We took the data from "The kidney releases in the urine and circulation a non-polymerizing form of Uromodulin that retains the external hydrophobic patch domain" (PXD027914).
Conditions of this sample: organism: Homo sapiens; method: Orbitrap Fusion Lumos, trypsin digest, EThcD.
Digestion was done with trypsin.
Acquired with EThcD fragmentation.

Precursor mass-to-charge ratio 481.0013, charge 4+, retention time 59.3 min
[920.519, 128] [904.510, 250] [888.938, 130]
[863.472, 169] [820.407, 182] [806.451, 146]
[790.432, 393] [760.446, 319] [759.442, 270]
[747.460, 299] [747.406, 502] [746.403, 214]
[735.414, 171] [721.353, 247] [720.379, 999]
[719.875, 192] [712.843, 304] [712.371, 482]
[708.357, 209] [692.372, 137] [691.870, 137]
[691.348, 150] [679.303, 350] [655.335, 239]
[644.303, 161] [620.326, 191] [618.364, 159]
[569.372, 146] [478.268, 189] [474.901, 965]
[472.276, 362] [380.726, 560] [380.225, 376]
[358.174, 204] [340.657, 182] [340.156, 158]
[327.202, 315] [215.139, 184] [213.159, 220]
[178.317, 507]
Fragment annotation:
b12-NH3++	655.34
z14++	820.41
z15++	888.94
Call: KHDIDFEVLTAGEYKR 60%
Observed mass: 1919.976 Da
Looks chimeric with: VGAVSLNFR (2+), giving b4 327.20, y6 735.41, y7 806.45, y8 863.47